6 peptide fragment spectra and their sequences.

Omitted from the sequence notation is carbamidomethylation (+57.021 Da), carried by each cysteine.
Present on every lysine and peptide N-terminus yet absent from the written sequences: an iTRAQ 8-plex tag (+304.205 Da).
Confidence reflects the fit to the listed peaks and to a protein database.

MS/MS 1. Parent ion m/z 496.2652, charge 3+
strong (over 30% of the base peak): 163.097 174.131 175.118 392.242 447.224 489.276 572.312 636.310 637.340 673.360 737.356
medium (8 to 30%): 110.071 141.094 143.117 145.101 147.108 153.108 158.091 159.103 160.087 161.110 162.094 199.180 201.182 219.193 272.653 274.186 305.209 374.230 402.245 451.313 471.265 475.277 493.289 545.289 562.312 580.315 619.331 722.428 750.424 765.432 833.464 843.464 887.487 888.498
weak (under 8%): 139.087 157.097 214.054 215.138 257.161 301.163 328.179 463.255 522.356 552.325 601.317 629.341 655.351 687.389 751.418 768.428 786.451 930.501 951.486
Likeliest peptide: STSGLTM(ox)SQVR, probability 99%
Formula: C53[13C]7H107N18[15N]O22S; Calculated monoisotopic mass: 1485.7764 Da; Backbone bonds with an ion: 10 of 10; Observed mass: 1485.774 Da
Peak labels: 158.091 = y1-NH3, 175.118 = y1, 215.138 = int(LT), 257.161 = y2-NH3, 274.186 = y2, 305.209 = cleaved tag, 392.242 = b1, 402.245 = y3, 471.265 = y4-H2O, 475.277 = b2-H2O, 489.276 = y4, 493.289 = b2, 552.325 = a3, 562.312 = b3-H2O, 572.312 = y5-CH4SO, 580.315 = b3, 619.331 = b4-H2O, 636.310 = y5, 637.340 = b4, 673.360 = y6-CH4SO, 722.428 = a5, 737.356 = y6, 750.424 = b5, 751.418 = b5 isotope, 786.451 = y7-CH4SO, 833.464 = b6-H2O, 843.464 = y8-CH4SO, 930.501 = y9-CH4SO

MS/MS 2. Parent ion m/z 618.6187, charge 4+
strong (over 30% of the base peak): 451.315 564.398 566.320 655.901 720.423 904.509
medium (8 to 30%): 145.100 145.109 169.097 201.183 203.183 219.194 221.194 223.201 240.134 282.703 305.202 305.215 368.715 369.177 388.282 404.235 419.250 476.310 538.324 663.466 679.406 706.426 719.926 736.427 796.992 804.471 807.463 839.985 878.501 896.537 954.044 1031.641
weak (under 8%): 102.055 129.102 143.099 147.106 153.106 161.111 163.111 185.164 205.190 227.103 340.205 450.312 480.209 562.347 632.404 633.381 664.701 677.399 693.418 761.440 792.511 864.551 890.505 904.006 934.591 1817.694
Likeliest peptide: GGFLGAAKEPAAEVIK isolated at M+1, probability 99%
Formula: C92[13C]21H188N27[15N]3O30; Calculated monoisotopic mass: 2469.4723 Da; Backbone bonds with an ion: 14 of 15; Observed mass: 2470.446 Da (M+1 peak)
Peak labels: 102.055 = Imm-E, 169.097 = int(PA), 227.103 = int(EP), 240.134 = int(PAA), 282.703 = y2^2, 305.215 = cleaved tag, 369.177 = int(EPAA), 419.250 = b2, 451.315 = y1, 538.324 = a3, 562.347 = int(KE), 564.398 = y2, 566.320 = b3, 632.404 = int(GAAK), 633.381 = int(AKE), 655.901 = b8^2, 663.466 = y3, 679.406 = b4, 720.423 = b9^2, 736.427 = b5, 792.511 = y4, 796.992 = y9^2, 804.471 = b11^2, 807.463 = b6, 839.985 = b12^2, 878.501 = b7, 896.537 = y12^2, 904.509 = b13^2, 934.591 = y6, 954.044 = b14^2, 1031.641 = y7

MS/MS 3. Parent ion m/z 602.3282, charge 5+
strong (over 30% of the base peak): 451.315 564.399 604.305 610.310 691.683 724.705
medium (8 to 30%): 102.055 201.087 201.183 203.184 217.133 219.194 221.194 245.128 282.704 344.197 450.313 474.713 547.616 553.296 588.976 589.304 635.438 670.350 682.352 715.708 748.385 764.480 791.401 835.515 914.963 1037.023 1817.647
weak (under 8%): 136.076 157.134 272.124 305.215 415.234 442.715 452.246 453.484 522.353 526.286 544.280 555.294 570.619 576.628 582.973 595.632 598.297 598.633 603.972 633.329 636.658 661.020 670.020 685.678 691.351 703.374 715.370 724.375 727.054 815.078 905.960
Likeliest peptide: M(ox)HPM(ox)DPYKSTPFVAEALK isolated at M+1, probability 90% / M(ox)HP(ox)MDPYKSTPFVAEALK isolated at M+1, probability 10%
Formula: C115[13C]21H216N31[15N]3O37S2; Calculated monoisotopic mass: 3005.6123 Da; Backbone bonds with an ion: 12 of 17; Observed mass: 3006.605 Da (M+1 peak)
Peak labels for the first candidate: 102.055 = Imm-E, 136.076 = Imm-Y, 201.087 = int(AE), 217.133 = int(PF-CO), 245.128 = int(PF), 272.124 = int(AEA), 282.704 = y2^2, 305.215 = cleaved tag, 344.197 = int(PFV), 415.234 = int(PFVA), 451.315 = y1, 452.246 = b1, 474.713 = b5^2, 544.280 = int(PFVAE), 547.616 = b8^3, 564.399 = y2, 576.628 = b9^3, 589.304 = b2, 610.310 = b10^3, 635.438 = y3, 691.683 = b12^3, 724.705 = b13^3, 748.385 = b14^3, 764.480 = y4, 791.401 = b15^3, 815.078 = b16^3, 835.515 = y5, 905.960 = b10-H2O^2, 914.963 = b10^2, 1037.023 = b12^2

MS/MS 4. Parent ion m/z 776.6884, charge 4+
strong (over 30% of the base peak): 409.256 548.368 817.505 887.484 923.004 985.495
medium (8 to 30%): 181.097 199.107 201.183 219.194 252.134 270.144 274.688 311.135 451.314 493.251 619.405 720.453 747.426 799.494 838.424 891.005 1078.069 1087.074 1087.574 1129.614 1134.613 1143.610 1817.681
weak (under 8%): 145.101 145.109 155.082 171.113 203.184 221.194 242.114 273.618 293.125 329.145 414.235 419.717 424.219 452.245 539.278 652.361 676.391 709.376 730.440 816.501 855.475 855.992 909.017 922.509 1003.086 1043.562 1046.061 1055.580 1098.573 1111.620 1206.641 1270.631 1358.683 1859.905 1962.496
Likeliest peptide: M(ox)SLGEFIGDAKAPGSSLPTAPK isolated at M+1, probability 99%
Formula: C117[13C]21H228N33[15N]3O41S; Calculated monoisotopic mass: 3101.7199 Da; Backbone bonds with an ion: 17 of 21; Observed mass: 3102.724 Da (M+1 peak)
Peak labels: 155.082 = int(PG), 171.113 = int(LG), 181.097 = int(PT-H2O), 199.107 = int(PT), 242.114 = int(PGS), 252.134 = int(PTA-H2O), 270.144 = int(PTA), 274.688 = y2^2, 329.145 = int(PGSS), 409.256 = y5^2, 451.314 = y1, 452.245 = b1, 539.278 = b2, 548.368 = y2, 619.405 = y3, 652.361 = b3, 676.391 = int(GDAK), 709.376 = b4, 720.453 = y4, 799.494 = y5-H2O, 817.505 = y5, 838.424 = b5, 855.475 = y20^3, 887.484 = b11^2, 923.004 = b12^2, 985.495 = b6, 1003.086 = y15^2, 1043.562 = b15^2, 1078.069 = b16-H2O^2, 1087.074 = b16^2, 1087.574 = b16^2 isotope, 1098.573 = b7, 1134.613 = b17-H2O^2, 1143.610 = b17^2, 1206.641 = b9-CH4SO, 1270.631 = b9

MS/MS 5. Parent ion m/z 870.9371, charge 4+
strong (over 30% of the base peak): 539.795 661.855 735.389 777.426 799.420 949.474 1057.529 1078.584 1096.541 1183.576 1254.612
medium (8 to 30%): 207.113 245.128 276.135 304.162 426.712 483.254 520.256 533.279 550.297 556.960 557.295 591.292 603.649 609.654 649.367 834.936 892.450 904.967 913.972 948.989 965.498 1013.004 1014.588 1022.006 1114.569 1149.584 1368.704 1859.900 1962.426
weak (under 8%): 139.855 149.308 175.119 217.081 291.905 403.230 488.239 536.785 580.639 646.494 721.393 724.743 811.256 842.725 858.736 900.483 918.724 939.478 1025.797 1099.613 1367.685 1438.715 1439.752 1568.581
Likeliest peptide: RM(ox)EDLIPFFQAASSEALASFGDGAVFVER, probability 99%
Formula: C149[13C]7H238N39[15N]O48S; Calculated monoisotopic mass: 3479.7338 Da; Backbone bonds with an ion: 21 of 28; Observed mass: 3479.719 Da
Peak labels: 175.119 = y1, 217.081 = int(SE), 245.128 = int(PF), 276.135 = int(FQ), 304.162 = y2, 403.230 = y3, 426.712 = b4^2, 483.254 = b5^2, 520.256 = int(PFFQ), 539.795 = b6^2, 550.297 = y4, 591.292 = int(PFFQA), 649.367 = y5, 661.855 = b8^2, 735.389 = b9^2, 777.426 = y7, 799.420 = b10^2, 834.936 = b11^2, 892.450 = y8, 904.967 = b13-H2O^2, 913.972 = b13^2, 949.474 = y9, 965.498 = b5, 1013.004 = b15-H2O^2, 1014.588 = b6-CH4SO, 1022.006 = b15^2, 1057.529 = b16^2, 1078.584 = b6, 1096.541 = y10, 1149.584 = b18^2, 1183.576 = y11, 1254.612 = y12, 1367.685 = y13, 1368.704 = y13 isotope, 1438.715 = y14

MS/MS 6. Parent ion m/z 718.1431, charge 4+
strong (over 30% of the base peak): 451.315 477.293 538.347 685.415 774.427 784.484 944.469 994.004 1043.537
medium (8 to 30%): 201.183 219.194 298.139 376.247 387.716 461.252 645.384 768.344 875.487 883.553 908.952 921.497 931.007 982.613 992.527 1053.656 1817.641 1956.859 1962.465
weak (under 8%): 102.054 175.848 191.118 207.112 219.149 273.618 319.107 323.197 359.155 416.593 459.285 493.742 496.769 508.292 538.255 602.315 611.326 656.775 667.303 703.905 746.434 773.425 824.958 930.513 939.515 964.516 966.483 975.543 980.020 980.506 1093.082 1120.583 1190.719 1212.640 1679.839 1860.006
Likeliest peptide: ATPAEFAQTEIDTHAVVVFSK, probability 99%
Formula: C116[13C]14H205N31[15N]2O39; Calculated monoisotopic mass: 2868.5483 Da; Backbone bonds with an ion: 17 of 20; Observed mass: 2868.543 Da
Peak labels: 102.054 = Imm-E, 298.139 = int(PAE), 359.155 = int(QTE), 376.247 = b1, 451.315 = y1, 459.285 = b2-H2O, 477.293 = b2, 538.347 = y2, 645.384 = b4, 685.415 = y3, 703.905 = y10^2, 746.434 = a5, 774.427 = b5, 784.484 = y4, 824.958 = y12^2, 875.487 = y13^2, 883.553 = y5, 908.952 = b14^2, 921.497 = b6, 930.513 = y14-H2O^2, 931.007 = y14-NH3^2, 939.515 = y14^2, 944.469 = b15^2, 982.613 = y6, 992.527 = b7, 994.004 = b16^2, 1043.537 = b17^2, 1053.656 = y7, 1093.082 = b18^2, 1120.583 = b8, 1190.719 = y8, 1679.839 = b13, 1860.006 = y14-H2O

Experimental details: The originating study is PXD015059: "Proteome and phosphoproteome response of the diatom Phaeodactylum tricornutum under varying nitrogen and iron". This one is from Phaeodactylum tricornutum. Instrument: LTQ Orbitrap Velos.